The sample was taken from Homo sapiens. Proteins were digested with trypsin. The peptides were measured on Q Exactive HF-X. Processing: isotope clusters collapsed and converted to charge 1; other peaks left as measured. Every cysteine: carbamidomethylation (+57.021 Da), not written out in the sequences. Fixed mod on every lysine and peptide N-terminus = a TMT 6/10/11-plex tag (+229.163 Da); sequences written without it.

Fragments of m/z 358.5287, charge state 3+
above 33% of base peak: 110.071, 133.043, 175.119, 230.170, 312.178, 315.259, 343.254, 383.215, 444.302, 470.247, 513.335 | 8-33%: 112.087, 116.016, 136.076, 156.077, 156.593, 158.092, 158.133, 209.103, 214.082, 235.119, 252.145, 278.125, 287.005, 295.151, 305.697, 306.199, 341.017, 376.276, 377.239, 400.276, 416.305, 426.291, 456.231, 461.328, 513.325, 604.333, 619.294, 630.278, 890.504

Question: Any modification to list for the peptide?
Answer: The answer is no.

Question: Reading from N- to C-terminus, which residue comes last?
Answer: That is arginine (R).

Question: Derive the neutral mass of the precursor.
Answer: The value is 1072.564 Da, the product of (m/z − 1.00728) and 3.

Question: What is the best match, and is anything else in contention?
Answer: ITCSAHR, probability 99%

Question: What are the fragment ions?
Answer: 175.119 (y1), 230.170 (intact tag), 343.254 (b1), 110.071 (Imm-H), 470.247 (y4), 312.178 (y2), 444.302 (b2), 133.043 (Imm-C(cam)), 383.215 (y3), 315.259 (a1), 426.291 (b2-H2O), 156.593 (y2++), 158.092 (y1-NH3), 295.151 (y2-NH3), 209.103 (AH internal), 604.333 (b3), 112.087 (Imm-R-NH3), 630.278 (y5), 416.305 (a2)

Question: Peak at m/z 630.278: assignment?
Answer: At m/z 630.278 the ion is y5, which denotes the last 5 residues (CSAHR), charge 1+.

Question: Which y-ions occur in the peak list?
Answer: y1, y2, y3, y4 and y5.

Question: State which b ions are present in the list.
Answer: b1, b2 and b3.